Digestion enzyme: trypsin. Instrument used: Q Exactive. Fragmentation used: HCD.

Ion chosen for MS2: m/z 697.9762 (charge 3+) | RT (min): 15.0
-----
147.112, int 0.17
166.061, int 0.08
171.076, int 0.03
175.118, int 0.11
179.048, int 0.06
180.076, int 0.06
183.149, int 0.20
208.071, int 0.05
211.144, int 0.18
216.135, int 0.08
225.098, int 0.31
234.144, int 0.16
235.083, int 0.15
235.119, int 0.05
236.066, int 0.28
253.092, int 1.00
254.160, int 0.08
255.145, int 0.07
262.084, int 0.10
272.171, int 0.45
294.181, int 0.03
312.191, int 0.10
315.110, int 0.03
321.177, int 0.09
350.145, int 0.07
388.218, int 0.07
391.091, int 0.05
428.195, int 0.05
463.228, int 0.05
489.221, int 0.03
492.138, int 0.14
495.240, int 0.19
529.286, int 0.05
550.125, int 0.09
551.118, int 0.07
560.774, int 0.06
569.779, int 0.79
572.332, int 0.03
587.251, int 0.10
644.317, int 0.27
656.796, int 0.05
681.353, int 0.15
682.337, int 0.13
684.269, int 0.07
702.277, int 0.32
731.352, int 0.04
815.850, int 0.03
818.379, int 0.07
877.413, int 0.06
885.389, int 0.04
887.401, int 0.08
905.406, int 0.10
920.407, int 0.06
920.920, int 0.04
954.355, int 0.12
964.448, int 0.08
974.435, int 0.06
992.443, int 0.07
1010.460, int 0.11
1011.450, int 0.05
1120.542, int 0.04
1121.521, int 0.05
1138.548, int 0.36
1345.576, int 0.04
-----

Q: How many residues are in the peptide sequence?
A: Length: 18 residues.

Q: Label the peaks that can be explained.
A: 147.11: y(1), 183.15: int. PL-CO, 211.14: int. PL, 216.14: y(2)-H2O, 225.10: a(2), 234.14: y(2), 235.08: b(2)-H2O, 235.12: int. HP, 253.09: b(2), 254.16: int. PR, 262.08: int. TC(cam), 294.18: int. PLT-H2O, 312.19: int. PLT, 321.18: y(3), 350.15: b(3), 391.09: int. C(cam)DD, 463.23: b(4), 492.14: int. TC(cam)DD, 495.24: y(5), 529.29: int. PRFQ, 560.77: y(10)-H2O++, 569.78: y(10)++, 587.25: int. PLTC(cam)D, 644.32: int. PRFQD, 702.28: int. PLTC(cam)DD, 885.39: y(8), 920.41: y(16)++, 954.36: b(8), 1120.54: y(10)-H2O, 1121.52: y(10)-NH3, 1138.55: y(10)

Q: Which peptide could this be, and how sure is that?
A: DHPLTC(cam)DDPRFQDSSSSK - firm, 99%